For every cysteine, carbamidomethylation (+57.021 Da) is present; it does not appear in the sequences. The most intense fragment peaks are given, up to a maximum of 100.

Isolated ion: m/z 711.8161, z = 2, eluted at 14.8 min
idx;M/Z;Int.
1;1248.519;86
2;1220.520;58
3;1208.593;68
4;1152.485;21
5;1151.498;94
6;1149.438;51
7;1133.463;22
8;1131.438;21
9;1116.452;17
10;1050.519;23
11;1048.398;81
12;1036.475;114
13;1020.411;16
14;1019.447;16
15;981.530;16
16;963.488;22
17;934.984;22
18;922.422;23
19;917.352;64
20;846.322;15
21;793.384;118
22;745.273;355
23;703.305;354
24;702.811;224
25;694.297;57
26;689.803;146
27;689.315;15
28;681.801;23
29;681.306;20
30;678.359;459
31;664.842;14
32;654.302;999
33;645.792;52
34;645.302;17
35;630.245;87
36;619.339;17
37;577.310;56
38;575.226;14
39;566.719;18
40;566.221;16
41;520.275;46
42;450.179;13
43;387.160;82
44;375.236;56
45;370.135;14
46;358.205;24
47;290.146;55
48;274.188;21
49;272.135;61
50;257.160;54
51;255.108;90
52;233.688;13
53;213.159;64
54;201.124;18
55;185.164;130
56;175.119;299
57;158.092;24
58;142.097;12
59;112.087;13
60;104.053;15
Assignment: DRDNEDTAMTVR (prob. 99%)
Formula: C54H91N19O24S
Calculated mass: 1421.6205 Da
Precursor mass error: -2.0 ppm
Cleavages seen: 11 of 11
Observed mass: 1421.618 Da
Order not fixed by the main ion series: none
Explained peaks: 104.053 = imm(M) | 112.087 = imm(R-NH3) | 158.092 = y1-NH3 | 175.119 = y1 | 201.124 = int TV | 255.108 = b2-NH3 | 257.160 = y2-NH3 | 272.135 = b2 | 274.188 = y2 | 358.205 = y3-NH3 | 370.135 = b3-NH3 | 375.236 = y3 | 387.160 = b3 | 450.179 = b8-H2O++ | 566.221 = b10-H2O++ | 566.719 = b10-NH3++ | 575.226 = b10++ | 577.310 = y5 | 630.245 = b5 | 645.302 = y11-H2O++ | 645.792 = y11-NH3++ | 654.302 = y11++ | 678.359 = y6 | 702.811 = precursor-H2O++ | 703.305 = precursor-NH3++ | 745.273 = b6 | 793.384 = y7 | 846.322 = b7 | 917.352 = b8 | 922.422 = y8 | 1019.447 = y9-NH3 | 1036.475 = y9 | 1048.398 = b9 | 1131.438 = b10-H2O | 1149.438 = b10 | 1151.498 = y10 | 1220.520 = a11 | 1248.519 = b11

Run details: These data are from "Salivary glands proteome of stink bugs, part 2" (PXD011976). Sample species: Nezara viridula. Conditions of this sample: material: salivary glands; sex and stage: mature female; extract: soluble protein extract, trypsin digest. Digestion of the proteins employed trypsin. Analysis was carried out on Q Exactive Plus.